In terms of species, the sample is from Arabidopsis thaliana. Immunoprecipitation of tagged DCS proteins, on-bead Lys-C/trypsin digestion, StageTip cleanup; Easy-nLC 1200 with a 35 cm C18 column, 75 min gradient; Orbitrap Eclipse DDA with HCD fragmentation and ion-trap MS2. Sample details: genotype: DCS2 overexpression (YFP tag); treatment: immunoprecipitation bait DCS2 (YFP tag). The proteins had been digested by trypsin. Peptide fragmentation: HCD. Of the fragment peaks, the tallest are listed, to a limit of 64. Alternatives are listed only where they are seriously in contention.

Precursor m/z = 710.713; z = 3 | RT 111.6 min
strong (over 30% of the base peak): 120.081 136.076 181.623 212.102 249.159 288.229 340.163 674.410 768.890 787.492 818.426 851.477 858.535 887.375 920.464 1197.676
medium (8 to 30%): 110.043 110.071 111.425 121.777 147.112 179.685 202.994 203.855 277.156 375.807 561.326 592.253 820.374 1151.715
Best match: IYEEGIDLPNQALIDSIVK
Est. probability: 99%
Runners-up: none close
Modified residues: none; Formula: C96H156N22O32; Intensity explained: 40%; Bond coverage: 9 of 18; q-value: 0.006; Precursor neutral mass: 2129.117 Da; Order taken from the database: I1-Y2, E3-G5, I6-D7, P9-Q11, D15-V18
Assignments: 147.112 (y1); 561.326 (y5); 674.410 (y6); 787.492 (y7); 858.535 (y8); 1197.676 (y11); 277.156 (b2); 592.253 (b5); 820.374 (b7); 249.159 (a2); 340.163 (int(PNQ)); 136.076 (imm Y)